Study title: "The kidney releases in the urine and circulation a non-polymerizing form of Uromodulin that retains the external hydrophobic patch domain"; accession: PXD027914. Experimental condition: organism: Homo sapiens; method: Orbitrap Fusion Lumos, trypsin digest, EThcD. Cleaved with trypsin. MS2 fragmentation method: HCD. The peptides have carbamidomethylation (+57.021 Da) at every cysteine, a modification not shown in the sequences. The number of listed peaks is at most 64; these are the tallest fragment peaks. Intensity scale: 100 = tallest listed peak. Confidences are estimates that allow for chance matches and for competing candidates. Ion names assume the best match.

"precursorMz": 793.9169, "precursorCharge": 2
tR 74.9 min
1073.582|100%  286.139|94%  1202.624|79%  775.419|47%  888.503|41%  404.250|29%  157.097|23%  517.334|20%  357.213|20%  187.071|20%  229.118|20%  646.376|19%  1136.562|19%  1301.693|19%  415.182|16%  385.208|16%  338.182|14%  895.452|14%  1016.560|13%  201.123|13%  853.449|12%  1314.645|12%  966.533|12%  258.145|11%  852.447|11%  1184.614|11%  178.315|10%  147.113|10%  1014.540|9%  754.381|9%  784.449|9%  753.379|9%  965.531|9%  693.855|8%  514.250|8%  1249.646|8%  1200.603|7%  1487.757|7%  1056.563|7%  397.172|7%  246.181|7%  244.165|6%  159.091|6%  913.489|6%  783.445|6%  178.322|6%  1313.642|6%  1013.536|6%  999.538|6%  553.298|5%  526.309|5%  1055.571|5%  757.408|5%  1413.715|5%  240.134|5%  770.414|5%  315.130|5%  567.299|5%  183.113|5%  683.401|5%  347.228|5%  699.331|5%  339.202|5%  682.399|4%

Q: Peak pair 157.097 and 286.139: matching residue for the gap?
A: The observed gap, 129.042, agrees with the residue mass of glutamate (E), 129.043.

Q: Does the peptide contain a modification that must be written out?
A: The answer is no.

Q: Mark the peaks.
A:
m/z 147.11: y1 +K
m/z 246.18: y2 +V
m/z 347.23: y3 +T
m/z 404.25: y4 +G
m/z 517.33: y5 +I
m/z 646.38: y6 +E
m/z 775.42: y7 +E
m/z 888.50: y8 +I
m/z 1016.56: y9 +Q
m/z 1073.58: y10 +G
m/z 1202.62: y11 +E
m/z 1301.69: y12 +V
m/z 1487.76: y14 +GE
m/z 157.10: b2 +VG
m/z 286.14: b3 +E
m/z 385.21: b4 +V
m/z 514.25: b5 +E
m/z 699.33: b7 +GQ
m/z 757.41: y7-H2O
m/z 999.54: y9-NH3
m/z 1055.57: y10-H2O
m/z 1056.56: y10-NH3
m/z 1184.61: y11-H2O
m/z 1413.72: y13-NH3
m/z 258.15: a3
m/z 357.21: a4
m/z 183.11: internal TV-H2O
m/z 187.07: internal GE
m/z 201.12: internal TV
m/z 229.12: internal EV
m/z 315.13: internal EGQ
m/z 415.18: internal GEVE

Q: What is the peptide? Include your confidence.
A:
1. VGEVEGQIEEIGTVK 99%

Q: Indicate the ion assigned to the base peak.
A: The ion at m/z 1073.582 is y10, corresponding to the last 10 residues (GQIEEIGTVK), charge 1+.

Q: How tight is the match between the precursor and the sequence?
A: The mass error is -0.4 ppm, as the calculated m/z is 793.9172.

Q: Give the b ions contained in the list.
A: b2, b3, b4, b5 and b7.

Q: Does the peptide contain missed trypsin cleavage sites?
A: The peptide contains none.